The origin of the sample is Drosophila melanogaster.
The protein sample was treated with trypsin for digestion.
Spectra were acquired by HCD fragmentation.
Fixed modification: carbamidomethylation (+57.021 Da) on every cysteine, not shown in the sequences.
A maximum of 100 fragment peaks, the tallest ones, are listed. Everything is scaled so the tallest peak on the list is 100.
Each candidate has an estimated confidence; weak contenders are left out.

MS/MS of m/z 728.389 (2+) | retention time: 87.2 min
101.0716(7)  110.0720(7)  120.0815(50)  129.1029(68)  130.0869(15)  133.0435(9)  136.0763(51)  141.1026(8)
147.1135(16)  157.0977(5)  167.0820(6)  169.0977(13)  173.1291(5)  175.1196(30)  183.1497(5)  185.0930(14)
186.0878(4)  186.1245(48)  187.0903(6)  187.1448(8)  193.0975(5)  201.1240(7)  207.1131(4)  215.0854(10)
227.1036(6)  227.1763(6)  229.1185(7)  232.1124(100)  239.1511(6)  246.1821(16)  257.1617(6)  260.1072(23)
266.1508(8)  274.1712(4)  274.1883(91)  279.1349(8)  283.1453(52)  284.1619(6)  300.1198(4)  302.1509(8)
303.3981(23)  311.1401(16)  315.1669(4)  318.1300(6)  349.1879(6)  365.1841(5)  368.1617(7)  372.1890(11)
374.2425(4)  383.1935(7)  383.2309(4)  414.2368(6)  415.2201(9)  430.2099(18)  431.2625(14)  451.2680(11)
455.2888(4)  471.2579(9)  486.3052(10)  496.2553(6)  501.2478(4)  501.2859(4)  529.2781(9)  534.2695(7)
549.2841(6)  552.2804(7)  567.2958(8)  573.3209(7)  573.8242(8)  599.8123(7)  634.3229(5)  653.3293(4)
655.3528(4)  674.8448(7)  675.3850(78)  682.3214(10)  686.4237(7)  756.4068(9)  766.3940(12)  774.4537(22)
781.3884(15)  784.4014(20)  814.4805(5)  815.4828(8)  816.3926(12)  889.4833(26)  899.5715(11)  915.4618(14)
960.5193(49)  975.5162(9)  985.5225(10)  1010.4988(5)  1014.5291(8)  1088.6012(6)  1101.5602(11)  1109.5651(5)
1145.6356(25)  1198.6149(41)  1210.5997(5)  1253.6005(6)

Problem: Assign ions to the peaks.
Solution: 147.1135 = y1, 246.1821 = y2, 374.2425 = y3, 431.2625 = y4, 675.3850 = y6, 774.4537 = y7, 889.4833 = y8, 960.5193 = y9, 1145.6356 = y11, 573.3209 = y11^2, 311.1401 = b2, 368.1617 = b3, 496.2553 = b4, 567.2958 = b5, 682.3214 = b6, 781.3884 = b7, 1210.5997 = b11, 129.1029 = y1-H2O, 130.0869 = y1-NH3, 414.2368 = y4-NH3, 549.2841 = b5-H2O, 283.1453 = a2, 257.1617 = internal GKA, 302.1509 = internal PFG, 315.1669 = internal KAD, 349.1879 = internal YGK, 372.1890 = internal GKAD, 383.1935 = internal ADVP, 430.2099 = internal PFGQ, 529.2781 = internal PFGQV, 101.0716 = imm. Q, 120.0815 = imm. F, 136.0763 = imm. Y, 573.8242 = y11^2+i

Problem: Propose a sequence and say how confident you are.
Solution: FYGKADVPFGQVK [0.99]